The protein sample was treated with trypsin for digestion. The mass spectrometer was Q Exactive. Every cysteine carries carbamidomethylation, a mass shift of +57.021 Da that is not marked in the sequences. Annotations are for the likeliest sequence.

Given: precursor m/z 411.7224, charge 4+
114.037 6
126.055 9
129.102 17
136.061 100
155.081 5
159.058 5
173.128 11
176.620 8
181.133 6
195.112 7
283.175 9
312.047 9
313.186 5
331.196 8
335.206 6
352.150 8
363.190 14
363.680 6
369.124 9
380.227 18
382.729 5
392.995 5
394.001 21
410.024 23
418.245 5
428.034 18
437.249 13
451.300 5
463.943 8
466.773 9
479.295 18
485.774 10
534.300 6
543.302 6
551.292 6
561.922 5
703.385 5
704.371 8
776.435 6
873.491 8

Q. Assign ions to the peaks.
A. y3 +PSK 331.20, b3 +KGP 283.18, b4 +P 380.23, b5 +V 479.30, y1-H2O 129.10, y3-H2O 313.19, y5-H3PO4 551.29, y7-H3PO4 776.44, y8-H3PO4 873.49, y8-H3PO4^2 437.25, y9-H3PO4^2 485.77, y10-H3PO4^2 534.30, a5 451.30

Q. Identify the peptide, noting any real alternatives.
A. KGPPVPPPPKHT[Phospho]PSK (confidence 85%); alternatively KGPPVPPPPKHTPS[Phospho]K (confidence 10%)
The site of the modification is ambiguous.